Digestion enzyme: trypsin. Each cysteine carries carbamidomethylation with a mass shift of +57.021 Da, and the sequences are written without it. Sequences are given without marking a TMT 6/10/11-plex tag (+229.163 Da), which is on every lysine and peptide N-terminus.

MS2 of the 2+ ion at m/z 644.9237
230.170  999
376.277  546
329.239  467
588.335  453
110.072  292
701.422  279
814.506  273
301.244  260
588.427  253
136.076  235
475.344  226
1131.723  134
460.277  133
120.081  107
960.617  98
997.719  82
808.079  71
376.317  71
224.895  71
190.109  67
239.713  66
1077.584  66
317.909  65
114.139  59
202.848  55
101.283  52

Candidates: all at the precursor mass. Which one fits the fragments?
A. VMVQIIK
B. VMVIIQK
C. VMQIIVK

Choose C, VMQIIVK. Matched b and y ions by option: 4 for A, 4 for B and 9 for C.

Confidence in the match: almost certain, 99%
Assignments:
* 376.277 = y1
* 475.344 = y2
* 588.427 = y3
* 960.617 = y6
* 329.239 = b1
* 460.277 = b2
* 588.335 = b3
* 701.422 = b4
* 814.506 = b5
* 301.244 = a1
* 230.170 = tag ion